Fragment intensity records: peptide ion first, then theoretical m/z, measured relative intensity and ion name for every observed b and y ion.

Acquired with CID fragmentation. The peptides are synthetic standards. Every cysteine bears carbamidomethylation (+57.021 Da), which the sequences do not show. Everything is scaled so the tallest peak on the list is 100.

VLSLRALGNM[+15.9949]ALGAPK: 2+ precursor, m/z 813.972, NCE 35
244.166 25 "y(2)"
372.224 12 "y(4)"
753.498 25 "b(7)"
874.445 12 "y(9)"
1255.719 25 "b(12)"
1383.778 100 "b(14)"

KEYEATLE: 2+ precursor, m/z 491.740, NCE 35
148.060 15 "y(1)"
258.145 2 "b(2)"
261.145 19 "y(2)"
362.192 16 "y(3)"
418.213 9 "b(7)(2+)"
421.208 7 "b(3)"
433.229 13 "y(4)"
550.251 14 "b(4)"
562.272 4 "y(5)"
621.288 25 "b(5)"
722.336 40 "b(6)"
725.335 4 "y(6)"
835.420 100 "b(7)"

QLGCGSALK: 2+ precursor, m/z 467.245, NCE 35
147.113 27 "y(1)"
242.150 15 "b(2)"
260.197 18 "y(2)"
299.171 18 "b(3)"
318.163 8 "y(6)(2+)"
331.234 24 "y(3)"
346.673 50 "y(7)(2+)"
403.215 2 "y(8)(2+)"
418.266 15 "y(4)"
459.202 18 "b(4)"
475.287 100 "y(5)"
635.318 9 "y(6)"
674.293 5 "b(7)"
692.340 55 "y(7)"
787.377 7 "b(8)"
805.424 4 "y(8)"

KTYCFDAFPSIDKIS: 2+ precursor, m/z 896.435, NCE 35
347.229 3 "y(3)"
462.256 3 "y(4)"
662.372 1 "y(6)"
700.312 4 "b(5)"
723.324 1 "b(12)(2+)"
759.425 28 "y(7)"
781.863 1 "y(13)(2+)"
787.371 5 "b(13)(2+)"
815.339 18 "b(6)"
832.387 2 "y(14)(2+)"
843.913 100 "b(14)(2+)"
886.376 7 "b(7)"
906.493 4 "y(8)"
977.530 12 "y(9)"
1033.445 57 "b(8)"
1092.557 4 "y(10)"
1130.498 2 "b(9)"
1217.530 4 "b(10)"
1239.626 3 "y(11)"
1330.614 18 "b(11)"
1399.656 3 "y(12)"
1445.641 16 "b(12)"
1562.720 4 "y(13)"
1573.736 3 "b(13)"
1663.767 4 "y(14)"

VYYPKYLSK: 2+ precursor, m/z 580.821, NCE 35
234.145 3 "y(2)"
263.139 34 "b(2)"
319.697 4 "y(5)(2+)"
347.229 2 "y(3)"
368.224 4 "y(6)(2+)"
407.710 2 "b(6)(2+)"
426.202 11 "b(3)"
449.755 94 "y(7)(2+)"
464.252 1 "b(7)(2+)"
507.768 14 "b(8)(2+)"
510.292 6 "y(4)"
523.255 3 "b(4)"
531.287 24 "y(8)(2+)"
638.387 5 "y(5)"
735.440 100 "y(6)"
814.413 3 "b(6)"
898.503 57 "y(7)"
927.497 5 "b(7)"
1014.529 8 "b(8)"
1061.567 3 "y(8)"

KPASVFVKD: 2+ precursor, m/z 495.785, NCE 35
226.155 8 "b(2)"
262.140 24 "y(2)"
297.192 3 "b(3)"
315.684 1 "b(6)(2+)"
361.208 6 "y(3)"
365.218 3 "b(7)(2+)"
383.211 2 "y(7)(2+)"
384.224 4 "b(4)"
429.266 25 "b(8)(2+)"
431.737 28 "y(8)(2+)"
483.293 24 "b(5)"
508.277 5 "y(4)"
607.345 2 "y(5)"
630.361 16 "b(6)"
694.377 9 "y(6)"
729.429 100 "b(7)"
765.414 13 "y(7)"
857.524 3 "b(8)"
862.467 46 "y(8)"

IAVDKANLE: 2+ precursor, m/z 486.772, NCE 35
148.060 6 "y(1)"
185.128 35 "b(2)"
261.145 7 "y(2)"
284.197 7 "b(3)"
356.703 3 "b(7)(2+)"
375.187 1 "y(3)"
394.711 12 "y(7)(2+)"
399.224 11 "b(4)"
413.245 17 "b(8)(2+)"
430.230 3 "y(8)(2+)"
446.225 4 "y(4)"
527.319 2 "b(5)"
574.320 5 "y(5)"
598.356 2 "b(6)"
689.346 32 "y(6)"
712.399 11 "b(7)"
788.415 100 "y(7)"
825.483 20 "b(8)"
859.452 16 "y(8)"